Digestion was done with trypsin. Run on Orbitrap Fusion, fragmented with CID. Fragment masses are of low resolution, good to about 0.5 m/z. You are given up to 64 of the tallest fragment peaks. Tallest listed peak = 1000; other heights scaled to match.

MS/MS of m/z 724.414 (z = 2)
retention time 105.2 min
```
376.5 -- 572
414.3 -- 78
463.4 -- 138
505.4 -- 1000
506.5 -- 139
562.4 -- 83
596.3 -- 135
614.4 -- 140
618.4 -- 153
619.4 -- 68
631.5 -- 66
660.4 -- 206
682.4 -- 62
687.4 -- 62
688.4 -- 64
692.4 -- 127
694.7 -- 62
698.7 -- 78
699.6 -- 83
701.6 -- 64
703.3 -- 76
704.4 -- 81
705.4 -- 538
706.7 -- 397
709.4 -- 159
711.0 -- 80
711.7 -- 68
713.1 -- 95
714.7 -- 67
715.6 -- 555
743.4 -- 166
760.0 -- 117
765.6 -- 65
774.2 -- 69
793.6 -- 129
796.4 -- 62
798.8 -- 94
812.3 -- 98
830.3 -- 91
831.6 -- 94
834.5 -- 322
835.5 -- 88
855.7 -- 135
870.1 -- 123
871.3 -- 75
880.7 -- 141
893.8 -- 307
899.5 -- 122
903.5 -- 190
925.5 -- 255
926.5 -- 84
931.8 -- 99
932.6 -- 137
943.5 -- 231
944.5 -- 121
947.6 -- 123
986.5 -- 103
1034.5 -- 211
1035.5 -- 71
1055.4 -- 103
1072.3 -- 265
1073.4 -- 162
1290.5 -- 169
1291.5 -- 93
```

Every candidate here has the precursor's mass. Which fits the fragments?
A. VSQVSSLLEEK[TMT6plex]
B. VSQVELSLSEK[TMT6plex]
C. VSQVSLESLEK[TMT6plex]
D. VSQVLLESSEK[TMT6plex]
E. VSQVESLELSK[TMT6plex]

The peptide is VSQVSLESLEK[TMT6plex] (C). b and y ion matches: 9 for A, 9 for B, 14 for C, 7 for D and 8 for E.

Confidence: 99%
Annotated peaks: {"y1": 376.5, "b4": 414.3, "y2": 505.4, "y2 isotope": 506.5, "b6-H2O": 596.3, "b6": 614.4, "y3": 618.4, "y3 isotope": 619.4, "y9^2": 631.5, "y4-H2O": 687.4, "y4-NH3": 688.4, "y4": 705.4, "prec-H2O^2": 715.6, "b7": 743.4, "b8": 830.3, "y5": 834.5, "y5 isotope": 835.5, "b9-H2O": 925.5, "b9": 943.5, "b9 isotope": 944.5, "y6": 947.6, "y7": 1034.5, "y7 isotope": 1035.5}